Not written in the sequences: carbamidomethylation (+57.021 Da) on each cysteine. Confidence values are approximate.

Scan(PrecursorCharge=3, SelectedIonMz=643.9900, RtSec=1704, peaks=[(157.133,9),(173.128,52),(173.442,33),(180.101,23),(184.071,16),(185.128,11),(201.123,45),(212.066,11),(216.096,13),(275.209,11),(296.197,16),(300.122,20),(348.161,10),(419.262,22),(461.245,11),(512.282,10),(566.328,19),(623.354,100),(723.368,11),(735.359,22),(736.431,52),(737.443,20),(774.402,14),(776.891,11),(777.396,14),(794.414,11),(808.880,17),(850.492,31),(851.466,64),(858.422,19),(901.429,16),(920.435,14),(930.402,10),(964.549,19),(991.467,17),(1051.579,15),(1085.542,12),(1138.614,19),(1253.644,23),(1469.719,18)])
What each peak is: a2 (173.128) | b2 (201.123) | y2 (275.209) | b3-H2O (296.197) | int(SLM(ox)) (348.161) | y4 (419.262) | b4 (461.245) | y5 (566.328) | y6 (623.354) | y14++ (735.359) | y7 (736.431) | y15++ (808.880) | y8 (851.466) | y9 (964.549) | y10 (1051.579) | y11 (1138.614) | y12 (1253.644) | y14 (1469.719)
Top candidate: ISLM(ox)SEDSSLDIGFGSKK
Assignment confidence: 0.99
Lower-ranked matches: none in contention
Mods: oxidation on M4
Calculated monoisotopic mass: 1928.9401 Da
Error: +4.2 ppm
Bonds covered: 13 of 17
From protein: FAD dependent oxidoreductase (fixC, D5REM2)
Position in protein: 77-94
Species: Fusobacterium nucleatum
Observed mass: 1928.948 Da

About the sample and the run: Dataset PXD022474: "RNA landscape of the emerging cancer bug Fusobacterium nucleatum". The sample is from Fusobacterium nucleatum subsp. nucleatum ATCC 23726. The sample: strain: ATCC 23726. The proteins were cleaved with trypsin. Mass spectrometer: Orbitrap Fusion. Fragmentation method: HCD.